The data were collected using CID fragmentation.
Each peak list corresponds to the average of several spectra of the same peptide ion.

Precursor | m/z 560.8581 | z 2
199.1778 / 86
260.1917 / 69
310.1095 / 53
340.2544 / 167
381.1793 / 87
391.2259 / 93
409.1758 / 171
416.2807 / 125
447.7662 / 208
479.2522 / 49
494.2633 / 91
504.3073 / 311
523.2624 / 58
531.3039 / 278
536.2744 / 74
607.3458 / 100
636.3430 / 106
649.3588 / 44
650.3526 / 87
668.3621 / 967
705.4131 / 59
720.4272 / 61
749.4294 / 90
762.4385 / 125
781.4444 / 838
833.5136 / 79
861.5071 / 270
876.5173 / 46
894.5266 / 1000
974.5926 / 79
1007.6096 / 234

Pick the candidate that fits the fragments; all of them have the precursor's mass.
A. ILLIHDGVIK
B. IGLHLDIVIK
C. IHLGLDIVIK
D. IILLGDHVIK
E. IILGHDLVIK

Select A (ILLIHDGVIK). A count of matched b and y ions gives 15 for A, 7 for B, 7 for C, 12 for D and 12 for E.

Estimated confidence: near certain, 99%
Assignments: {"y2+ +IK": 260.1917, "y4+ +GV": 416.2807, "y5+ +D": 531.3039, "y6+ +H": 668.3621, "y7+ +I": 781.4444, "y7++": 391.2259, "y8+ +L": 894.5266, "y8++": 447.7662, "y9+ +L": 1007.6096, "y9++": 504.3073, "b3+ +ILL": 340.2544, "b6+ +IHD": 705.4131, "b7+ +G": 762.4385, "b8+ +V": 861.5071, "b9+ +I": 974.5926, "y6-H2O+": 650.3526, "y8-H2O+": 876.5173, "a2+": 199.1778, "a8+": 833.5136, "internal HDG": 310.1095, "internal HDGV": 409.1758, "internal LIHD": 479.2522}